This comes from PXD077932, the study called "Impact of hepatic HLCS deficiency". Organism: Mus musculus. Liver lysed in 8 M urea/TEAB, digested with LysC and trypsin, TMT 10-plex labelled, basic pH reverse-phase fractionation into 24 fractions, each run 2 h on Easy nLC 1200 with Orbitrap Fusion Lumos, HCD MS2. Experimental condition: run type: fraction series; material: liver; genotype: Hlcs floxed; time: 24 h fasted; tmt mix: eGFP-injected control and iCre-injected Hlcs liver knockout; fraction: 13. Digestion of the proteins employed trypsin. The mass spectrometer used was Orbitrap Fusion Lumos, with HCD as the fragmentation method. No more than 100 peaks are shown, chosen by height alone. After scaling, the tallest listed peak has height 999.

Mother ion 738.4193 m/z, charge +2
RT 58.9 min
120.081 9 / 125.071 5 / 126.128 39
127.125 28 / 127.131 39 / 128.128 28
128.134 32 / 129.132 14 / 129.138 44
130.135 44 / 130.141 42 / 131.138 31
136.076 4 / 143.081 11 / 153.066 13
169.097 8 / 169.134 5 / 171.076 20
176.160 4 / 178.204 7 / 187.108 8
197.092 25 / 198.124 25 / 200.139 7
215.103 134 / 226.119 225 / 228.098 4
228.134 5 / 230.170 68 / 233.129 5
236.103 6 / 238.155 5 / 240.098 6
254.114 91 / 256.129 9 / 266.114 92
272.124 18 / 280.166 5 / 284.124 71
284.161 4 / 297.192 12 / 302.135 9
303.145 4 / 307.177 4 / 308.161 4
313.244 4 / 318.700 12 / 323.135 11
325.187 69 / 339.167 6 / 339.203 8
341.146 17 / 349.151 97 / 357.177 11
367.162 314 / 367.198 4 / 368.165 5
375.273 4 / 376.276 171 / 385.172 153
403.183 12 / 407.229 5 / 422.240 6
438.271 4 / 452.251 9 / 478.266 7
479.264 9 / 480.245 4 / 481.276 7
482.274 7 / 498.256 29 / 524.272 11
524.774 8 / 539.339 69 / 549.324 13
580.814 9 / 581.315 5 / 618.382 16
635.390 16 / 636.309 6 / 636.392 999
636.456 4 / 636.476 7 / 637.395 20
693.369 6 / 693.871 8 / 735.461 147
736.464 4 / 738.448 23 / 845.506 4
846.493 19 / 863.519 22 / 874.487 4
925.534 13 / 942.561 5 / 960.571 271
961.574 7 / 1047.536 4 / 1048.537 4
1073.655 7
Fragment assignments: y3 636.392, y6 960.571, internal PQ 226.119, y1 376.276, b4-H2O 385.172, y4 735.461, b2 215.103, b3-H2O 284.124, internal PQV 325.187, y2 539.339, tag ion 230.170, tag reporter 129.138, tag reporter 130.135, tag reporter 130.141, tag reporter 127.131, tag reporter 126.128, tag reporter 128.134, tag reporter 131.138, b5-H2O 498.256, tag reporter 128.128, tag reporter 127.125, b2-H2O 197.092, internal PQ-CO 198.124, y5 863.519, y3 iso1 637.395, y5-NH3 846.493, y3-H2O 618.382, tag reporter 129.132, b4 403.183, b3 302.135, a2 187.108, internal LPQ 339.203, y7 1073.655, y6 iso1 961.574, internal QV-CO 200.139, internal PQVP 422.240, internal QV 228.134, immonium Y 136.076, y4 iso1 736.464, internal LPQV 438.271
Sequences that fit: {"[Acetyl]-ATSTLPQVPYK[TMT6plex]": 0.99}
Monoisotopic mass: 1474.8234 Da
Intensity explained: 74%
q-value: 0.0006
Protein match: Aspartate dehydrogenase domain-containing protein (Aspdh, Q9DCQ2)
Location: 2-12
Taxon: Mus musculus
Order not shown by the fragments: A1-T2